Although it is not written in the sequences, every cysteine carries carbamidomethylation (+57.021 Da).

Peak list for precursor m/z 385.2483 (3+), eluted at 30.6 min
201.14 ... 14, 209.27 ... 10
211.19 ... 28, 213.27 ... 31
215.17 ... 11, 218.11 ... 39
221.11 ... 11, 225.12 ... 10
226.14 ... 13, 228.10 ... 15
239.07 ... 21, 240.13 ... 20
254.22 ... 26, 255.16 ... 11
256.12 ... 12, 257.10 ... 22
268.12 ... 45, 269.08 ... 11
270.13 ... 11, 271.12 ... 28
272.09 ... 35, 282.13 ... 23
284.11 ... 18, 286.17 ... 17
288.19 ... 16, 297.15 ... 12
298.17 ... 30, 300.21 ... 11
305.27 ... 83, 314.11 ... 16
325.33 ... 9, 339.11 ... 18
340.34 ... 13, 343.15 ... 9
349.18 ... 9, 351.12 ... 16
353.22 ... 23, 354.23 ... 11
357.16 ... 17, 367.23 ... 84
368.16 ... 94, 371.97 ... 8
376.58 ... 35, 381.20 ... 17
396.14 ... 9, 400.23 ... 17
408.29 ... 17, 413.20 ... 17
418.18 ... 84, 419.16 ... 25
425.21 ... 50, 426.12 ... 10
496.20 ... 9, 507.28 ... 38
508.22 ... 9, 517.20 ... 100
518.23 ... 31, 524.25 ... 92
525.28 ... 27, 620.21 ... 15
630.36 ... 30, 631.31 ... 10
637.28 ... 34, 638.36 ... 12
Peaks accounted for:
y(2) +AK	218.11
y(3) +S	305.27
y(4) +L	418.18
y(5) +V	517.20
y(6) +I	630.36
b(2) +KQ	257.10
b(4)++ +PA	213.27
b(5) +V	524.25
b(6) +I	637.28
y(4)-H2O	400.23
b(2)-H2O	239.07
b(4) or b(8)++	425.21
y(4) isotope	419.16
y(5) isotope	518.23
b(5) isotope	525.28
y(6) isotope	631.31
b(6) isotope	638.36
Possible sequences:
- KQPAVIVLSAK | 99%
Mods: none
Error: +0.0 ppm
Bond coverage: 7 of 10
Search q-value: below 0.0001
Protein match: Polyketide synthase PksL (pksL, Q05470)
Location: 2379-2389
Precursor neutral mass: 1152.723 Da
Order not fixed by the main ion series: K1-Q2, P3-A4, A10-K11

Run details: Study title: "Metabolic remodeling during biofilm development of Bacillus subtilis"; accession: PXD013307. The sample was obtained from Bacillus subtilis subsp. subtilis NCIB 3610 = ATCC 6051 = DSM 10. Sample details: strain: NCIB 3610; material: pellicle biofilm cells; time: 28 h. The digest was prepared with trypsin. Precursor fragmentation: HCD. Fragment m/z values are accurate only to about 0.5.